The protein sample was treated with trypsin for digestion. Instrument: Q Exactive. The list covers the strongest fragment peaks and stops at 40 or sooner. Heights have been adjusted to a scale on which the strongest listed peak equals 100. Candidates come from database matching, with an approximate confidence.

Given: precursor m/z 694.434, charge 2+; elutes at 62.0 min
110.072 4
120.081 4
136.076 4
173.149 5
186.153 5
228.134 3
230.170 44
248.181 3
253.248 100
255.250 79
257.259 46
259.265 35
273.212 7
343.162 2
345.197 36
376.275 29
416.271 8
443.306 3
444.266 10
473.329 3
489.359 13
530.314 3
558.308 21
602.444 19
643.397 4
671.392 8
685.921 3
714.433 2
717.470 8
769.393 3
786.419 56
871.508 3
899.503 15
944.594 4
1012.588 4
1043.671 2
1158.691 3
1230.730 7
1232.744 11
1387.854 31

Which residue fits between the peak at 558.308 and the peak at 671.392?
The separation is 113.084, consistent with leucine or isoleucine (L/I) at residue mass 113.084.

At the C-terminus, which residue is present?
K (lysine).

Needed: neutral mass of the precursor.
It comes to 1386.853 Da, via (m/z − 1.00728) × 2.

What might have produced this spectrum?
(+229.16)-DVNLDLIK(+229.16)
Match confidence: 99%

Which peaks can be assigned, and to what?
y1 = 376.275, y2 = 489.359, y3 = 602.444, y4 = 717.470, y6 = 944.594, y7 = 1043.671, b1 = 345.197, b2 = 444.266, b3 = 558.308, b4 = 671.392, b5 = 786.419, b6 = 899.503, b7 = 1012.588, b5-NH3 = 769.393, a2 = 416.271, a3 = 530.314, a4 = 643.397, a6 = 871.508, prec-NH3++ = 685.921, prec = 1387.854, internal NLD = 343.162, whole tag = 230.170

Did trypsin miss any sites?
Missed sites: 0.